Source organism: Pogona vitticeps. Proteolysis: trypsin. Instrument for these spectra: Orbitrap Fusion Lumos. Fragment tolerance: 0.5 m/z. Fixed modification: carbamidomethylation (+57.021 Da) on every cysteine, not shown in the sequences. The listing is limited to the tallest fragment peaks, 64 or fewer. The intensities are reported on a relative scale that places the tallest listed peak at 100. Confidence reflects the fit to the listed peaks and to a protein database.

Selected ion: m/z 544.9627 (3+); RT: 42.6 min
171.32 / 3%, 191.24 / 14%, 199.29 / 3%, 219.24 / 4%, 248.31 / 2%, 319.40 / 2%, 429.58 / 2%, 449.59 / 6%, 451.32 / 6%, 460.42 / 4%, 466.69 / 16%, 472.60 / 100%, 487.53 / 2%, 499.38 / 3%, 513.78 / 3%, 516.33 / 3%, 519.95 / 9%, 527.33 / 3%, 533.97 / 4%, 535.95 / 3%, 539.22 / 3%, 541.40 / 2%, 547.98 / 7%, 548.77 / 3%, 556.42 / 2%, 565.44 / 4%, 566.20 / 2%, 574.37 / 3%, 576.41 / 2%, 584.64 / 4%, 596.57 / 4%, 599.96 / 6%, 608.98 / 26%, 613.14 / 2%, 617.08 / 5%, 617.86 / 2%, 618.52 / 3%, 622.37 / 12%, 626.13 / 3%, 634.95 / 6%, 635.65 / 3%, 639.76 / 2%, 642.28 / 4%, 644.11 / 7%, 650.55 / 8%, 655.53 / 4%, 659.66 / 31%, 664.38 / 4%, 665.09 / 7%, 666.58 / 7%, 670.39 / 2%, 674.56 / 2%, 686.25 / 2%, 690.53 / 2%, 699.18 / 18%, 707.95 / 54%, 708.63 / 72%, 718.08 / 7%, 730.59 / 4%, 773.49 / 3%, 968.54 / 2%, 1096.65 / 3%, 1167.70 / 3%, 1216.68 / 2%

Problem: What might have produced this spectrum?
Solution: SMPTSGAIDRVAKATK
Match confidence: secure

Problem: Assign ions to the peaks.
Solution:
248.31,y(2)
565.44,y(11)++
1216.68,y(12)
608.98,y(12)++
659.66,y(13)++
707.95,y(14)++
472.60,y(14)+++
219.24,b(2)
699.18,y(14)-H2O++
191.24,a(2)
466.69,y(14)-H2O+++ or y(14)-NH3+++

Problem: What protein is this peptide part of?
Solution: Phosphoglucomutase-1 isoform X2 (PGM1, A0A6J0URR4), residues 338 to 353.

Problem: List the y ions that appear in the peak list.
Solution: y2, y11, y12, y13 and y14.

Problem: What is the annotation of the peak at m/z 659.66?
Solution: Identity of m/z 659.66: y(13)++ - the last 13 residues (TSGAIDRVAKATK), charge 2+.

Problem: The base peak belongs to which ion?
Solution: The signal at m/z 472.60 is annotated y(14)+++: the last 14 residues (PTSGAIDRVAKATK), charge 3+.